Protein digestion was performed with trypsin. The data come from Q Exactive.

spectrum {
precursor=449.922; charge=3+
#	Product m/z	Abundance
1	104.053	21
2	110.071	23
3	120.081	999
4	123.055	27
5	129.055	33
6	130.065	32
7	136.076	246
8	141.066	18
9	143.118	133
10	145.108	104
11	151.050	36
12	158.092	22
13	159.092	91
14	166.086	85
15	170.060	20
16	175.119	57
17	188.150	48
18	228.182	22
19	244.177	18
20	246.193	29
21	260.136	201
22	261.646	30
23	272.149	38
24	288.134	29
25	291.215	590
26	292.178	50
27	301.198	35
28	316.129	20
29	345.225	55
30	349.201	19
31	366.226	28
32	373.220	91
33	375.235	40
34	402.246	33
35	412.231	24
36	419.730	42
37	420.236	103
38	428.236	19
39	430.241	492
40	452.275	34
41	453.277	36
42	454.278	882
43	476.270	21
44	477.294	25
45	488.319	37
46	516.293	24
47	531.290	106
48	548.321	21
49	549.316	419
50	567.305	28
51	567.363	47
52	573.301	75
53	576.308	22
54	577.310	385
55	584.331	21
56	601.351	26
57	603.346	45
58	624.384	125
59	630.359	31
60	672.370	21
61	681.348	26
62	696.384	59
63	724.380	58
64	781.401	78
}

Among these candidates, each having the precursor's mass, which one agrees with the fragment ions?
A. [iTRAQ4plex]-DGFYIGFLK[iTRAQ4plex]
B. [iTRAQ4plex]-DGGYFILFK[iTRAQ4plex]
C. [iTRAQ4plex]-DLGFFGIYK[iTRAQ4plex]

Option C. Tally of matched b and y ions: 2 for A, 2 for B and 10 for C.

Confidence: 99%
Peak annotations: y1 (291.215); y2 (454.278); y3 (567.363); y4 (624.384); b1 (260.136); b2 (373.220); b3 (430.241); b4 (577.310); b5 (724.380); b6 (781.401); b3-H2O (412.231); a2 (345.225); a3 (402.246); a4 (549.316); a5 (696.384); imm. F (120.081); imm. Y (136.076); cleaved tag (145.108)